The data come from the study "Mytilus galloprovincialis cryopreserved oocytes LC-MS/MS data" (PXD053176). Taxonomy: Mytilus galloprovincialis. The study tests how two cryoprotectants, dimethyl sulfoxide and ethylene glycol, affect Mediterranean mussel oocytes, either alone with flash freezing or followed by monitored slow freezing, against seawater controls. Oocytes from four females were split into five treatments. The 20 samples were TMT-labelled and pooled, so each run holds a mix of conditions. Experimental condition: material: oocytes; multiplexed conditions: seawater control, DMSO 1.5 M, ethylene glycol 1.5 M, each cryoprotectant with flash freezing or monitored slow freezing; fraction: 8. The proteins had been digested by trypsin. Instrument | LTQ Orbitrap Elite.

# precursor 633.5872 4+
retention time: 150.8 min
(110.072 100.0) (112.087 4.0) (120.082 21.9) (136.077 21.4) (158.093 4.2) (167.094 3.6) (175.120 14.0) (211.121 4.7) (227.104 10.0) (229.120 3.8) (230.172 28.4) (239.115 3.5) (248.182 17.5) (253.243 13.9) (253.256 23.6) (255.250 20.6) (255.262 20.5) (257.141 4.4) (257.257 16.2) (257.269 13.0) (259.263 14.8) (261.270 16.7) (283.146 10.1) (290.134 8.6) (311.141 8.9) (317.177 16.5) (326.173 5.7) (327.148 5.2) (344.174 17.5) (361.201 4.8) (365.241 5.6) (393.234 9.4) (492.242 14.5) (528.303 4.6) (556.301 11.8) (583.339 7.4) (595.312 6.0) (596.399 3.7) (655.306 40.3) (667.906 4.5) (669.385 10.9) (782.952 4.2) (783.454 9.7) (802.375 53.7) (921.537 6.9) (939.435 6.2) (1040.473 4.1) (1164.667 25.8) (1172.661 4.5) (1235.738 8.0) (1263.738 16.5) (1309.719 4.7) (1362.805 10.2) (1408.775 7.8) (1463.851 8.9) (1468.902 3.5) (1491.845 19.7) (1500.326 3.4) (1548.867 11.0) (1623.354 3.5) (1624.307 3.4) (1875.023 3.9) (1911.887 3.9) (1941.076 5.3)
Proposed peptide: [+229.1629]-YYILRPEVVETHFYMWR, probability 0.99
Elemental formula: C119[13C]4H176N27[15N]O28S
Theoretical neutral mass: 2530.3034 Da
Mass error: +6.4 ppm
Matched intensity: 64%
Bond coverage: 13 of 16
Organism: Mytilus galloprovincialis
Precursor neutral mass: 2530.320 Da
Order not fixed by the main ion series: L4-E7
Annotation:
mz,ion
175.120,y(1)+
361.201,y(2)+
492.242,y(3)+
655.306,y(4)+
802.375,y(5)+
939.435,y(6)+
393.234,b(1)+
556.301,b(2)+
669.385,b(3)+
1164.667,b(7)+
1263.738,b(8)+
1362.805,b(9)+
1491.845,b(10)+
158.093,y(1)-NH3+
344.174,y(2)-NH3+
921.537,b(5)-NH3+
365.241,a(1)+
528.303,a(2)+
1235.738,a(8)+
1463.851,a(10)+
211.121,int. TH-CO
227.104,int. PE
229.120,int. EV
239.115,int. TH
283.146,int. FY-CO
311.141,int. FY
326.173,int. PEV
110.072,imm H
112.087,imm R-NH3
120.082,imm F
136.077,imm Y
230.172,whole tag